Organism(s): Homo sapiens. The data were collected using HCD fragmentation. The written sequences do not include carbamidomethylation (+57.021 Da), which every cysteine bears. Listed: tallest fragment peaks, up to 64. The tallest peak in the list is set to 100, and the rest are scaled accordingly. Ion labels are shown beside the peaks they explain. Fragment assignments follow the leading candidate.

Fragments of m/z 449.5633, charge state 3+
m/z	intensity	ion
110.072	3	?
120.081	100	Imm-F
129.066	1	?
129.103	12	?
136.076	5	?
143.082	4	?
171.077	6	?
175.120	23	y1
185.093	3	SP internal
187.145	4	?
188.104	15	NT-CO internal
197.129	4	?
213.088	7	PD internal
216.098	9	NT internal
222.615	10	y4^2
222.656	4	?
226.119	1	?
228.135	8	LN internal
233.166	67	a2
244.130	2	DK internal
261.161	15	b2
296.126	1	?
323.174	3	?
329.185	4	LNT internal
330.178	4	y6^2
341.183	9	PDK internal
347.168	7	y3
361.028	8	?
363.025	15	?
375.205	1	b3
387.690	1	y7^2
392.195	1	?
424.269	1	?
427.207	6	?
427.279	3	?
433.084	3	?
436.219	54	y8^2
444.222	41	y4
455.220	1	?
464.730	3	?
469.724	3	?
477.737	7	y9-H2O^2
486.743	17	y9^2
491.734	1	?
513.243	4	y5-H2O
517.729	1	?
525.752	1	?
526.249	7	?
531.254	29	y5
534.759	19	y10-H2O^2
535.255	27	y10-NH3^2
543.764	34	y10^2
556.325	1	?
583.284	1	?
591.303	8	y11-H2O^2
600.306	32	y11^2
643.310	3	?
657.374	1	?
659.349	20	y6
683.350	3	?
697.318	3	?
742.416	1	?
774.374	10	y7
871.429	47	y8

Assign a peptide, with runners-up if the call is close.
FLNTPDKSPGDR
Reliability: 0.99

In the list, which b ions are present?
b2 and b3.

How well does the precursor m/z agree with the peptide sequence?
Calc. m/z 449.5615, error +4.0 ppm.

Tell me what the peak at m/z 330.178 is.
m/z 330.178 is assigned as y6^2, that is, the last 6 residues (KSPGDR), charge 2+.